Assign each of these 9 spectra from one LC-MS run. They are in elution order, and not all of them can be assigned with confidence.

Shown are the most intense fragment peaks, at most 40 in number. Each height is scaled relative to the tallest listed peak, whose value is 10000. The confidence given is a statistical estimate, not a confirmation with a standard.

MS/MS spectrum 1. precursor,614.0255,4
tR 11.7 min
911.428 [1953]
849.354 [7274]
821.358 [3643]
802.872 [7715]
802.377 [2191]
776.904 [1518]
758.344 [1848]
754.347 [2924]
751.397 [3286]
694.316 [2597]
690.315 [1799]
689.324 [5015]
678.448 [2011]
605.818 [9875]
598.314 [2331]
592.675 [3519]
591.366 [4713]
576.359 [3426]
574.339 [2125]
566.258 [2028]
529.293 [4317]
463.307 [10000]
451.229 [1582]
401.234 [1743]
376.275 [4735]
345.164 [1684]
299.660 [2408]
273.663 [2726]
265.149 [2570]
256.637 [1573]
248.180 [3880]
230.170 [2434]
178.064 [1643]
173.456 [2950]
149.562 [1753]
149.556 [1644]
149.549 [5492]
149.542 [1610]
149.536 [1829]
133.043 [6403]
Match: [+229.1629]-GNQC[+57.0215]C[+57.0215]PPQQN[+0.9840]QC[+57.0215]C[+57.0215]QSK[+229.1629] (confidence 65%) or [+229.1629]-GNQC[+57.0215]C[+57.0215]PPQ[+0.9840]QNQC[+57.0215]C[+57.0215]QSK[+229.1629] (confidence 10%) or [+229.1629]-GNQC[+57.0215]C[+57.0215]PPQQ[+0.9840]NQC[+57.0215]C[+57.0215]QSK[+229.1629] (confidence 10%) or [+229.1629]-GNQC[+57.0215]C[+57.0215]PPQQNQ[+0.9840]C[+57.0215]C[+57.0215]QSK[+229.1629] (confidence 10%)
Positional isomers that this scan does not fully resolve.
Neutral mass: 2452.073 Da
Assigned peaks for the first candidate: 376.275 = y1, 463.307 = y2, 591.366 = y3, 751.397 = y4, 911.428 = y5, 754.347 = y10(2+), 802.872 = y11(2+), 401.234 = b2, 529.293 = b3, 689.324 = b4, 849.354 = b5, 574.339 = y3-NH3, 821.358 = a5, 451.229 = int PPQQ, 566.258 = int PPQQN[+0.9840], 694.316 = int PPQQN[+0.9840]Q, 133.043 = C(cam) immonium, 230.170 = cleaved tag

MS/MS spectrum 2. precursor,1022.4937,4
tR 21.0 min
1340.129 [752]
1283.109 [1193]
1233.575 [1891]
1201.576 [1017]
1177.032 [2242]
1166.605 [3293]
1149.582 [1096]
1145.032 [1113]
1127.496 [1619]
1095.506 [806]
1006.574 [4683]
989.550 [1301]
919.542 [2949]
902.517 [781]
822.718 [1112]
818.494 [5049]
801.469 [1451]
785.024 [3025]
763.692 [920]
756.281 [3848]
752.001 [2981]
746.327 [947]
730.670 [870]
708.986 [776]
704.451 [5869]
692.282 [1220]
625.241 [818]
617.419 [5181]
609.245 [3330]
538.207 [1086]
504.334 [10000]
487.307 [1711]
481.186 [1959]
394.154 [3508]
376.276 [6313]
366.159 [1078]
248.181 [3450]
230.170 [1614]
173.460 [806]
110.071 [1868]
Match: [+229.1629]-C[+57.0215]IHSGAM[+15.9949]PQNYQ[-17.0265]DSLGHEVIVNNQC[+57.0215]STNSLQK[+229.1629] (confidence 15%) or [+229.1629]-C[+57.0215]IHSGAM[+15.9949]PQ[-17.0265]NYQDSLGHEVIVNNQC[+57.0215]STNSLQK[+229.1629] (confidence 15%) or [+229.1629]-C[+57.0215]IHSGAM[+15.9949]PQN[-17.0265]YQDSLGHEVIVNNQC[+57.0215]STNSLQK[+229.1629] (confidence 10%)
Positional isomers that this scan does not fully resolve.
Neutral mass: 4085.946 Da
Assigned peaks for the first candidate: 376.276 = y1, 504.334 = y2, 617.419 = y3, 704.451 = y4, 818.494 = y5, 919.542 = y6, 1006.574 = y7, 1166.605 = y8, 708.986 = b17(3+), 1127.496 = b18(2+), 752.001 = b18(3+), 1177.032 = b19(2+), 785.024 = b19(3+), 1233.575 = b20(2+), 822.718 = b20(3+), 1283.109 = b21(2+), 1340.129 = b22(2+), 487.307 = y2-NH3, 801.469 = y5-NH3, 902.517 = y6-NH3, 989.550 = y7-NH3, 1149.582 = y8-NH3, 110.071 = H immonium, 230.170 = cleaved tag

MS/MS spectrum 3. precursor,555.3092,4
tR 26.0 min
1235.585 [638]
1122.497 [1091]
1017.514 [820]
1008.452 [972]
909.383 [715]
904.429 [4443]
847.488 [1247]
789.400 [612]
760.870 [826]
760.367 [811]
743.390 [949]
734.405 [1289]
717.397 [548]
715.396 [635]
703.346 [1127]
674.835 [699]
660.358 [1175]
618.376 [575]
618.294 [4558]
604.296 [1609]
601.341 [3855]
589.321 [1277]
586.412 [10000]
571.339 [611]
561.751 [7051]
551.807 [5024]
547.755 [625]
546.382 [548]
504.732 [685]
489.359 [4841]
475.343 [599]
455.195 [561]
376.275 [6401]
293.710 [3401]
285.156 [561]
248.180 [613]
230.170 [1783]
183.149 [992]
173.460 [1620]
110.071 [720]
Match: TEEFHGHAVNLLGNLPLK[+229.1629] (confidence 99%)
Molecular formula: C98[13C]4H161N26[15N]O28
Mass error: -1.4 ppm
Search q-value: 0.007
Neutral mass: 2217.208 Da
Assigned peaks: 376.275 = y1, 489.359 = y2, 586.412 = y3, 293.710 = y3(2+), 571.339 = y14(3+), 909.383 = b8, 455.195 = b8(2+), 1008.452 = b9, 504.732 = b9(2+), 1122.497 = b10, 561.751 = b10(2+), 1235.585 = b11, 618.294 = b11(2+), 674.835 = b12(2+), 703.346 = b13(2+), 760.367 = b14(2+), 285.156 = int AVN, 110.071 = H immonium, 230.170 = cleaved tag, 760.870 = b14(2+)+i

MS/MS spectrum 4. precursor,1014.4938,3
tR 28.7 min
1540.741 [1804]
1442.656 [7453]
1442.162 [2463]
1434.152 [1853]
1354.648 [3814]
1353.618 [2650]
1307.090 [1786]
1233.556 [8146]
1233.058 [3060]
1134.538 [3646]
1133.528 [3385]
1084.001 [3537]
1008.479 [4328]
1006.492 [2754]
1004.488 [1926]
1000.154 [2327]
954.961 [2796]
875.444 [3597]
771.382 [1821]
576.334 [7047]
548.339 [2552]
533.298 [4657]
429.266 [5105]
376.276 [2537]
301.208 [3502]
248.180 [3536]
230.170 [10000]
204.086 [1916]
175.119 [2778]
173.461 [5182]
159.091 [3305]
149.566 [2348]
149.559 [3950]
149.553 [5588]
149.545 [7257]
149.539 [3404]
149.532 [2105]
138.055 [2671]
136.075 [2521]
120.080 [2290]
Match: [+229.1629]-AQFPSDEEYGFWSSDEK[+229.1629]EQFR picked at isotope +1 (confidence 85%)
Molecular formula: C132[13C]8H196N30[15N]2O44
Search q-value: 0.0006
Neutral mass: 3040.460 Da (M+1 peak)
Assigned peaks: 175.119 = y1, 533.298 = y6(2+), 1233.058 = y18(2+), 301.208 = b1, 429.266 = b2, 576.334 = b3, 875.444 = b6, 1004.488 = b7, 1133.528 = b8, 1353.618 = b10, 548.339 = a3, 1008.479 = parent-NH3(3+), 120.080 = F immonium, 136.075 = Y immonium, 159.091 = W immonium, 230.170 = cleaved tag, 1134.538 = b8+i, 1233.556 = y18(2+)+i

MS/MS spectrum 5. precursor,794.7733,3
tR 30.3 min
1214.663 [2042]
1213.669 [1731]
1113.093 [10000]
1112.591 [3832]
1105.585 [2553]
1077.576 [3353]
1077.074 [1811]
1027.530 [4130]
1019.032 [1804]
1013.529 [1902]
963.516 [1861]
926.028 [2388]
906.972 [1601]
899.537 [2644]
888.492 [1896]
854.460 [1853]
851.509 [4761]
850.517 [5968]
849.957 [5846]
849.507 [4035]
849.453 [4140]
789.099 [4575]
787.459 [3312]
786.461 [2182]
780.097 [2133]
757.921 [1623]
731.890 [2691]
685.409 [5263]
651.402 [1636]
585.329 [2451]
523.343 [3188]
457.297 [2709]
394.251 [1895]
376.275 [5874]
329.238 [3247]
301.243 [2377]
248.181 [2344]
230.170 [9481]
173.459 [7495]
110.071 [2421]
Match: not identified
Neutral mass: 2381.298 Da

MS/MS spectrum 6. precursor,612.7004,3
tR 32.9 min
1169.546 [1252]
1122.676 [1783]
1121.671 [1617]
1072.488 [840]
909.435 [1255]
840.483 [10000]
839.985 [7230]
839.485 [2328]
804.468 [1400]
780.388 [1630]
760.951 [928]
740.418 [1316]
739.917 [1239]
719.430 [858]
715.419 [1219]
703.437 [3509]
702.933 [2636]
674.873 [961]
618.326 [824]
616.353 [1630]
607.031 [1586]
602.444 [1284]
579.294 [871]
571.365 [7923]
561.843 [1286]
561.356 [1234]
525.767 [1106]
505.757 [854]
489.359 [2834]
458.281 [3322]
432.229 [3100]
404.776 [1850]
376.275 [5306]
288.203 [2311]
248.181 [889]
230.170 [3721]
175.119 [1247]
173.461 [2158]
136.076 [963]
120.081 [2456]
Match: [+229.1629]-SDLAVPSELALLK[+229.1629] and a sodium ion in place of a proton (+21.982 Da), position not fixed by the fragments (confidence 90%)
Neutral mass: 1835.079 Da
Assigned peaks: 376.275 = y1, 489.359 = y2, 602.444 = y3, 1121.671 = y8, 702.933 = y11(2+), 432.229 = b2, 616.353 = b4, 715.419 = b5, 230.170 = cleaved tag, 703.437 = y11(2+)+i, 1122.676 = y8+i

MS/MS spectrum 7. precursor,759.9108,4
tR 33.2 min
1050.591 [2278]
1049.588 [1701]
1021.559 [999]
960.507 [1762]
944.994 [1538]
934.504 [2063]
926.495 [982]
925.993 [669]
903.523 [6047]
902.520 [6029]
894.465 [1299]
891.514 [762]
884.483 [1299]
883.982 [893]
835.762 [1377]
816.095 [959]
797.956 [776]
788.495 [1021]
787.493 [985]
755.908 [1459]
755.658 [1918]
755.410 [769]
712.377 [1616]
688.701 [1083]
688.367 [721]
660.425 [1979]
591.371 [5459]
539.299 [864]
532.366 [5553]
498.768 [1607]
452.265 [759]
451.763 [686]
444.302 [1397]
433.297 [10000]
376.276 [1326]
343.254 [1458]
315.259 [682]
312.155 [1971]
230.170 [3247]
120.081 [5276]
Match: [+229.1629]-ITFPVDFVTGDK[+229.1629]FDENAQVGK[+229.1629] + a sodium ion in place of a proton (+21.982 Da) (site open) (confidence 90%)
Neutral mass: 3035.614 Da
Assigned peaks: 376.276 = y1, 433.297 = y2, 532.366 = y3, 660.425 = y4, 498.768 = y7(2+), 539.299 = y10(3+), 894.465 = y12(2+), 944.994 = y13(2+), 712.377 = y15(3+), 816.095 = y18(3+), 343.254 = b1, 444.302 = b2, 591.371 = b3, 787.493 = b5, 902.520 = b6, 1049.588 = b7, 315.259 = a1, 755.410 = parent-H2O(4+), 755.658 = parent-NH3(4+), 312.155 = int PVD, 120.081 = F immonium, 230.170 = cleaved tag, 755.908 = parent-NH3(4+)+i, 903.523 = b6+i

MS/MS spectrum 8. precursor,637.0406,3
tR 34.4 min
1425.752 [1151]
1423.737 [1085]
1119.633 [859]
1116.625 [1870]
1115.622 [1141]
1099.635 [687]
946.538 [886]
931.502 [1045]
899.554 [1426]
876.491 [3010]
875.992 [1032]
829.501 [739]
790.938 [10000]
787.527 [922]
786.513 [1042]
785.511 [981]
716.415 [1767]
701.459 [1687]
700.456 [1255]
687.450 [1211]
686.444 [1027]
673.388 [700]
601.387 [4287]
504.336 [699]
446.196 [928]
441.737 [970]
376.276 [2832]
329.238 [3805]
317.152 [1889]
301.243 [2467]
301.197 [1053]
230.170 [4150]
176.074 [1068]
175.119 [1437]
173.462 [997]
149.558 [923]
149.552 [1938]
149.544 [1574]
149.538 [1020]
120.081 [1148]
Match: [+229.1629]-VPFLVLEC[+57.0215]PNLK[+229.1629] + a sodium ion in place of a proton (+21.982 Da) (site open) (confidence 40%)
Neutral mass: 1908.100 Da
Assigned peaks: 376.276 = y1, 700.456 = y4, 790.938 = y11(2+), 329.238 = b1, 686.444 = b4, 785.511 = b5, 301.243 = a1, 120.081 = F immonium, 230.170 = cleaved tag

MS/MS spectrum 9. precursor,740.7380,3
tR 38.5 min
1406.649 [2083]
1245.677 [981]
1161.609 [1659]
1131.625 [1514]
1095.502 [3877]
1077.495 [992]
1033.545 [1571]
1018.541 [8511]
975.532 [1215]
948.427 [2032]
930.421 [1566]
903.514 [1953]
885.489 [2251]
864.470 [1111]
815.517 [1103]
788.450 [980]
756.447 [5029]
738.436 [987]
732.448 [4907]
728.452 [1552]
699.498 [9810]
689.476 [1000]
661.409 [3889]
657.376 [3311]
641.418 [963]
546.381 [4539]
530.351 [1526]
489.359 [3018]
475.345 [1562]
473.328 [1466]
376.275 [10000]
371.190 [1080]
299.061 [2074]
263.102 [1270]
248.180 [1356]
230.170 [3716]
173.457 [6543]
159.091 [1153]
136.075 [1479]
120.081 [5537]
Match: [+229.1629]-IQEGVFDINNEAN[+0.9840]GIK[+229.1629] (confidence 99%)
Molecular formula: C92[13C]8H160N22[15N]2O32
Mass error: +3.7 ppm
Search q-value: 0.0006
Neutral mass: 2219.192 Da
Assigned peaks: 376.275 = y1, 489.359 = y2, 546.381 = y3, 661.409 = y4, 732.448 = y5, 975.532 = y7, 657.376 = b4, 756.447 = b5, 903.514 = b6, 1018.541 = b7, 1131.625 = b8, 1245.677 = b9, 738.436 = b5-H2O, 728.452 = a5, 263.102 = int FD, 120.081 = F immonium, 230.170 = cleaved tag

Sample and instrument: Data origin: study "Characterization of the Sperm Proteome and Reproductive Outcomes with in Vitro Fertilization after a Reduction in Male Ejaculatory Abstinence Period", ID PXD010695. The sample was obtained from Homo sapiens. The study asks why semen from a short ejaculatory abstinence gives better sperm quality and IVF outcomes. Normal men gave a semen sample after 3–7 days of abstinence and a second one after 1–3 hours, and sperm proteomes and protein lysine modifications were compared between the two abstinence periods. Conditions of this sample: material: sperm from semen; clinical group: normal. enzyme=trypsin. Acquisition details: instrument Orbitrap Fusion, fragmentation HCD.